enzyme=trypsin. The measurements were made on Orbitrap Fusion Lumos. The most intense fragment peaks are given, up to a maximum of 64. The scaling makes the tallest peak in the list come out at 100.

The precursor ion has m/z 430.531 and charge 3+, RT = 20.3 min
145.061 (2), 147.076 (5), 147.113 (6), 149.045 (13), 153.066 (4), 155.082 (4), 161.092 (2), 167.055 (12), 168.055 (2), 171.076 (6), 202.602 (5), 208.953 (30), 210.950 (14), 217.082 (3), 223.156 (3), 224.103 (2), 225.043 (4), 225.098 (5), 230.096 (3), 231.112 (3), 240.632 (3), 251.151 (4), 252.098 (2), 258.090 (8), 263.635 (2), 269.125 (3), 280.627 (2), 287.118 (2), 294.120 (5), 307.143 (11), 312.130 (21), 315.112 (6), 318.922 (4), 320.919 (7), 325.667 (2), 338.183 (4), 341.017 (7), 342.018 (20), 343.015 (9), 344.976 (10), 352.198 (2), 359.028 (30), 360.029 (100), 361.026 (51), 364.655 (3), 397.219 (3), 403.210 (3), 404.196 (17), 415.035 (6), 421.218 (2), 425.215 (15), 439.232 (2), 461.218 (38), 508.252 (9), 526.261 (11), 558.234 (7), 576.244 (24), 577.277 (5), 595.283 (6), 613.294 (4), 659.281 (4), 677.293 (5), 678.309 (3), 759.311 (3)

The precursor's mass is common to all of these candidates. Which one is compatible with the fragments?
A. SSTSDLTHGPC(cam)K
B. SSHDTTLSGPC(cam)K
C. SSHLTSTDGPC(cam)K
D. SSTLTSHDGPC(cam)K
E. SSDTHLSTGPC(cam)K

Which one? C, SSHLTSTDGPC(cam)K. b and y ion matches: 6 for A, 7 for B, 13 for C, 8 for D and 6 for E.

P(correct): 0.99
Matched peaks:
m/z 147.076: a2
m/z 147.113: y1
m/z 202.602: y3²⁺
m/z 231.112: y4²⁺
m/z 263.635: b5²⁺
m/z 294.120: b3-H2O
m/z 307.143: y2
m/z 312.130: b3
m/z 315.112: int GPC(cam)
m/z 338.183: int SHL
m/z 352.198: int HLT
m/z 397.219: a4
m/z 404.196: y3
m/z 425.215: b4
m/z 439.232: int SHLT
m/z 461.218: y4
m/z 508.252: b5-H2O
m/z 526.261: b5
m/z 558.234: y5-H2O
m/z 576.244: y5
m/z 595.283: b6-H2O
m/z 613.294: b6
m/z 659.281: y6-H2O
m/z 677.293: y6